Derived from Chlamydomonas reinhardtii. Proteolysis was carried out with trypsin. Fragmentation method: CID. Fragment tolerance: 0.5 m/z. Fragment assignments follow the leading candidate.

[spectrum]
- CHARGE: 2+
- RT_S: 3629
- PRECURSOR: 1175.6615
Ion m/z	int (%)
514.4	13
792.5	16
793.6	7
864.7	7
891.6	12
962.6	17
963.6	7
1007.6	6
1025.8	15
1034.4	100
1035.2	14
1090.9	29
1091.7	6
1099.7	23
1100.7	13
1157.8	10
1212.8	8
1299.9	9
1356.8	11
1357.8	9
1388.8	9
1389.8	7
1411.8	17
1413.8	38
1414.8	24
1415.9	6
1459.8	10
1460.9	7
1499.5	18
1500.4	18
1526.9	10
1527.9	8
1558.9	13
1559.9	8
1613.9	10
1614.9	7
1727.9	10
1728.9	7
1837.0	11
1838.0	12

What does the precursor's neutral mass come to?
It is 2349.308 Da, since (m/z − 1.00728) × 2 gives that value.

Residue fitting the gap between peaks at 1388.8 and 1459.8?
Here the gap is 71.0, a match for alanine (A) with its residue mass of 71.0.

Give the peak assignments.
514.4: y4
792.5: y6 +YD
891.6: y7 +V
962.6: y8 +A
1099.7: y9 +H
1212.8: y10 +I
1299.9: y11 +S
1356.8: y12 +G
1413.8: y13 +G
1526.9: y14 +L
1613.9: y15 +S
1727.9: y16 +N
864.7: y16²⁺
1034.4: y19²⁺ +PIE
1090.9: y20²⁺ +L
1388.8: b14
1459.8: b15 +A
1558.9: b16 +V
1837.0: b18 +YD
793.6: y6+i
963.6: y8+i
1100.7: y9+i
1357.8: y12+i
1389.8: b14+i
1414.8: y13+i
1460.9: b15+i
1527.9: y14+i
1559.9: b16+i
1614.9: y15+i
1728.9: y16+i
1838.0: b18+i

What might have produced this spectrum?
AVLPIENSLGGSIHAVYDLLIR - firm